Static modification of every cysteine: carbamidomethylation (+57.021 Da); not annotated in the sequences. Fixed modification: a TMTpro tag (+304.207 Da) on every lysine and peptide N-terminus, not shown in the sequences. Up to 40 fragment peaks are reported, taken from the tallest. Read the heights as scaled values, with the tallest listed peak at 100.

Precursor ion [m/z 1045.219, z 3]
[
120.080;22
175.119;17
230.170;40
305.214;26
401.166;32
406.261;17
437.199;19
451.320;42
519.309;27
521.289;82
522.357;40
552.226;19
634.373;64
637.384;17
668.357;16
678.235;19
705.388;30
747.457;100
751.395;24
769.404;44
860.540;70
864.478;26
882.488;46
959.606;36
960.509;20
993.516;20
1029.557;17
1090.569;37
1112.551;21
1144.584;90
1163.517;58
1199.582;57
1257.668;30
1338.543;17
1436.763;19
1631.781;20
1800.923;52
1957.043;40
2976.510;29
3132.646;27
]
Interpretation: TDLLIVLSDVEGLFDSPPGSDDAK plus a sodium ion in place of a proton (+21.982 Da), site not determined - fairly high, 90%
Observed mass: 3132.635 Da
Ion assignments:
- y1, 451.320
- y2, 522.357
- y3, 637.384
- y7, 993.516
- y8, 1090.569
- y13, 1631.781
- b1, 406.261
- b2, 521.289
- b3, 634.373
- b4, 747.457
- b5, 860.540
- b6, 959.606
- b15, 1957.043
- internal DVEG, 401.166
- imm. F, 120.080
- cleaved tag, 305.214

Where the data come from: Species: Mus musculus. Sample conditions: material: chondrocytes; extract: total protein (unenriched); fraction: 06. Protease for the digest: trypsin. Instrument of acquisition: Orbitrap Fusion Lumos.